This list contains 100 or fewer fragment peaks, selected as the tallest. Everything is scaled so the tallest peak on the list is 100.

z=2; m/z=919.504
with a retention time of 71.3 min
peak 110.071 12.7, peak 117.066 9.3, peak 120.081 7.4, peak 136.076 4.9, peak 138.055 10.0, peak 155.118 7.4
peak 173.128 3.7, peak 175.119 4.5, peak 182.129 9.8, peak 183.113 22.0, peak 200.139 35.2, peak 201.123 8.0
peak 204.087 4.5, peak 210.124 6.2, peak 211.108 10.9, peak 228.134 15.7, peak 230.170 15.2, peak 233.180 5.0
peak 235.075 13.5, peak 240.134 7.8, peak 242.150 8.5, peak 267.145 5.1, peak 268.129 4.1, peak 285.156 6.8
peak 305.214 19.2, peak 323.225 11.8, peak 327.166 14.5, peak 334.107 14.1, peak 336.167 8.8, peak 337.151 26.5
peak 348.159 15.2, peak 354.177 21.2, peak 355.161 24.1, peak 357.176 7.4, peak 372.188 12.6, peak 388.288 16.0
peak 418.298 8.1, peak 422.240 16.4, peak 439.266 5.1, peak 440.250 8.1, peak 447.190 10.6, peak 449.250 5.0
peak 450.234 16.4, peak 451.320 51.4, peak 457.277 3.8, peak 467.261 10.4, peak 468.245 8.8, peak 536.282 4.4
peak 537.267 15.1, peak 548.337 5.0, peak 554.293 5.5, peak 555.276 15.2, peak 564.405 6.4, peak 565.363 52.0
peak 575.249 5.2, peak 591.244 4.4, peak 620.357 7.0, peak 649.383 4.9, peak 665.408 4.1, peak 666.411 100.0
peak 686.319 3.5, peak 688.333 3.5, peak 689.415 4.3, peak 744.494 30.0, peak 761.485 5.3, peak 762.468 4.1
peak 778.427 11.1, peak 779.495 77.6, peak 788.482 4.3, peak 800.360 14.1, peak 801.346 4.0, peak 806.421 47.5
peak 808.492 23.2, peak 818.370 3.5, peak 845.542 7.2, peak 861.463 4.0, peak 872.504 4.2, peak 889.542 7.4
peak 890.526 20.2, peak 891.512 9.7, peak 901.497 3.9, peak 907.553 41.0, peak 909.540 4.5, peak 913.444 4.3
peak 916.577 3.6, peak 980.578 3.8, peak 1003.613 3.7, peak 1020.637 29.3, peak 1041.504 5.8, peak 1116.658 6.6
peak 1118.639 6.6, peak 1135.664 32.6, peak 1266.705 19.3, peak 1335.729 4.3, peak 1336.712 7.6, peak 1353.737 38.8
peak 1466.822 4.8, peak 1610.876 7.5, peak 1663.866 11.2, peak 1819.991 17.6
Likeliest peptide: QVGSISMDLQLTNK(+304.21) - near certain
Modifications: a TMTpro tag on K14
Chemical formula: C72[13C]7H137N19[15N]2O26S
Source protein: AP-1 complex subunit beta-1 (Ap1b1, P52303)
Species: Rattus norvegicus
Measured neutral mass: 1836.993 Da
Order taken from the database: Q1-V2
Assignments: y3 at 666.411; y4 at 779.495; y2 at 565.363; y1 at 451.320; y5 at 907.553; y9 at 1353.737; a2 at 200.139; y7 at 1135.664; y6 at 1020.637; b4-NH3 at 355.161; SI-H2O internal at 183.113; b4-H2O at 354.177; y5-NH3 at 890.526; y8 at 1266.705; intact tag at 305.214; b2 at 228.134; b6-NH3 at 555.276; b8-H2O at 800.360; SMD internal at 334.107; b4 at 372.188; b2-NH3 at 211.108; ISMD internal at 447.190; b5-H2O at 467.261; b5-NH3 at 468.245; LQ internal at 242.150; SI internal at 201.123; y9-NH3 at 1336.712; y12 at 1610.876; y5-H2O at 889.542; DLQ internal at 357.176; b3 at 285.156; y7-NH3 at 1118.639; b2-H2O at 210.124; b10-H2O at 1041.504; b6-H2O at 554.293; y4-H2O at 761.485; b3-H2O at 267.145; y2-NH3 at 548.337; y3-NH3 at 649.383; y10 at 1466.822; b9-H2O at 913.444; y9-H2O at 1335.729; y4-NH3 at 762.468; b3-NH3 at 268.129; b8-NH3 at 801.346; y6-NH3 at 1003.613; SI-CO internal at 173.128; b7-NH3 at 686.319; b8 at 818.370

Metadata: Sample source (organism): Rattus norvegicus. The sample: material: hippocampus; time: young adult (8 weeks old at start); tmt mix: ethanol gavage and water gavage rats; fraction: 24. Protease for the digest: trypsin. Note that the instrument was Q Exactive HF.